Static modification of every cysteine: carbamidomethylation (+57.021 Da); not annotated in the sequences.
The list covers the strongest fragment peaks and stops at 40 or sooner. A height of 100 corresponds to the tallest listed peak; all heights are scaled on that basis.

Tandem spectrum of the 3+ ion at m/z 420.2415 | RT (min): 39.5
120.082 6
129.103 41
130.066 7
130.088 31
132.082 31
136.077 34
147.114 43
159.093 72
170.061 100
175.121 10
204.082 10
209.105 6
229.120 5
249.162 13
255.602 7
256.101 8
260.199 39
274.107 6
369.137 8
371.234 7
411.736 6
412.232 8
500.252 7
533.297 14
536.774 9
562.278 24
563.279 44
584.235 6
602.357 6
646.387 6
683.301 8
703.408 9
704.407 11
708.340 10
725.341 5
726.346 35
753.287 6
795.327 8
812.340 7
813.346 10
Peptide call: NKEQILASDLK
Probability: 98%
Molecular formula: C54H95N15O19
Precursor mass error: +7.8 ppm
Share of listed intensity explained: 27%
Backbone bonds with an ion: 5 of 10
Measured neutral mass: 1257.703 Da
Matched peaks:
  129.103 y1-H2O
  130.088 y1-NH3
  147.114 y1
  260.199 y2
  274.107 internal ASD
  371.234 y7-H2O²⁺
  500.252 b4
  533.297 y5
  646.387 y6

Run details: The proteins underwent trypsin digestion. Peptides were fragmented with HCD and the spectra were recorded on Orbitrap Fusion Lumos.